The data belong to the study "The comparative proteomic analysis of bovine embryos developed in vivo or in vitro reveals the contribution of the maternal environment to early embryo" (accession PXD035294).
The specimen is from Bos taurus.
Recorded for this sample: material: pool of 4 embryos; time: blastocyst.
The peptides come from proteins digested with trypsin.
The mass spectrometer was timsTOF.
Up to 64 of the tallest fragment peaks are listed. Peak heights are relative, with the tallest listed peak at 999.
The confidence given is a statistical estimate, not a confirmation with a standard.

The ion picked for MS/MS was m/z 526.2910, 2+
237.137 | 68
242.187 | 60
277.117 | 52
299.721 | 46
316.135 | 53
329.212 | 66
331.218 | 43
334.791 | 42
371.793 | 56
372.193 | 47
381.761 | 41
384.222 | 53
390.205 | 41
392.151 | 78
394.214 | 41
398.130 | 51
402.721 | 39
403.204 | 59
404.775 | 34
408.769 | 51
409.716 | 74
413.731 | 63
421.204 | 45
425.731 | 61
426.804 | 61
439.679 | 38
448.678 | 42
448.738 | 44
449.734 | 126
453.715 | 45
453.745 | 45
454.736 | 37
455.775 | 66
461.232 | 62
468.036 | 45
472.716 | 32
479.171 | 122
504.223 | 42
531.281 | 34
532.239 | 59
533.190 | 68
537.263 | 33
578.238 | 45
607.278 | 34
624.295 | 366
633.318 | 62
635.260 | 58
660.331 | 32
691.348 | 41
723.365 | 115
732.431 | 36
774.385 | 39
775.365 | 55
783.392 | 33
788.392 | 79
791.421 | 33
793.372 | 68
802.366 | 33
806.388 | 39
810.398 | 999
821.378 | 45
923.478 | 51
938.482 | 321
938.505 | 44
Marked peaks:
y3 390.21
y4 537.26
y5 624.30
y6 723.37
y7 810.40
y8 938.51
b2 242.19
b3 329.21
b7 791.42
y3-H2O 372.19
y5-NH3 607.28
y7-NH3 793.37
y8-NH3^2 461.23
int(FE) 277.12
int(SVSF) 421.20
Matches:
  LKSVSFENK: 0.99
Modified residues: none
Monoisotopic mass: 1050.5710 Da
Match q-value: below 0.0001
Species: Bos taurus